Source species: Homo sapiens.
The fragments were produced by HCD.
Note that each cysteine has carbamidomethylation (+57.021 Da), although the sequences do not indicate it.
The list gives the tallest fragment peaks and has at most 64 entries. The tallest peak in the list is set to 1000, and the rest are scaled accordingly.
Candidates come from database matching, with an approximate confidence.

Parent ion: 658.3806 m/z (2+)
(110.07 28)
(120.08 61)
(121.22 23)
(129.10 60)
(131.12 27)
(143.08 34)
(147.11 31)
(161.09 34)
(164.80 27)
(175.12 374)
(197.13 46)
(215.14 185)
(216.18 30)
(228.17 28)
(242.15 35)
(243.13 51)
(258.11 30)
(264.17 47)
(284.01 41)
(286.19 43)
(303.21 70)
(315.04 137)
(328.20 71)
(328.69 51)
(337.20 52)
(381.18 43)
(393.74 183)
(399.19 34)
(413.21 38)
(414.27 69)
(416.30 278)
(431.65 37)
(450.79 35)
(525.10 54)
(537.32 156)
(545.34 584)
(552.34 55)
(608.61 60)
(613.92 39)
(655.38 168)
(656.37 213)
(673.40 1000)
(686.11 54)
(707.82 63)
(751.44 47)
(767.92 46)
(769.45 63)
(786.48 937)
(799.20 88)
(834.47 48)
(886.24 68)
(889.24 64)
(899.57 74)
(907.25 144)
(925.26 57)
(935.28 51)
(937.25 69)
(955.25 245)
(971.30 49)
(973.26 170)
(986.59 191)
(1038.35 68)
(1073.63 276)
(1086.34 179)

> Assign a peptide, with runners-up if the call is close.
EISSILQELKR [very strong, 99%]

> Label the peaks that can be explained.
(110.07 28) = ?
(120.08 61) = ?
(121.22 23) = ?
(129.10 60) = ?
(131.12 27) = ?
(143.08 34) = ?
(147.11 31) = ?
(161.09 34) = ?
(164.80 27) = ?
(175.12 374) = y1
(197.13 46) = ?
(215.14 185) = a2
(216.18 30) = ?
(228.17 28) = ?
(242.15 35) = internal LQ
(243.13 51) = b2
(258.11 30) = internal QE
(264.17 47) = ?
(284.01 41) = ?
(286.19 43) = y2-NH3
(303.21 70) = y2
(315.04 137) = ?
(328.20 71) = y5-H2O²⁺
(328.69 51) = y5-NH3²⁺
(337.20 52) = y5²⁺
(381.18 43) = ?
(393.74 183) = y6²⁺
(399.19 34) = b4-H2O
(413.21 38) = ?
(414.27 69) = ?
(416.30 278) = y3
(431.65 37) = ?
(450.79 35) = ?
(525.10 54) = ?
(537.32 156) = y9²⁺
(545.34 584) = y4
(552.34 55) = ?
(608.61 60) = ?
(613.92 39) = ?
(655.38 168) = y5-H2O
(656.37 213) = y5-NH3
(673.40 1000) = y5
(686.11 54) = ?
(707.82 63) = ?
(751.44 47) = ?
(767.92 46) = ?
(769.45 63) = y6-NH3
(786.48 937) = y6
(799.20 88) = ?
(834.47 48) = ?
(886.24 68) = ?
(889.24 64) = ?
(899.57 74) = y7
(907.25 144) = ?
(925.26 57) = ?
(935.28 51) = ?
(937.25 69) = ?
(955.25 245) = ?
(971.30 49) = ?
(973.26 170) = ?
(986.59 191) = y8
(1038.35 68) = ?
(1073.63 276) = y9
(1086.34 179) = ?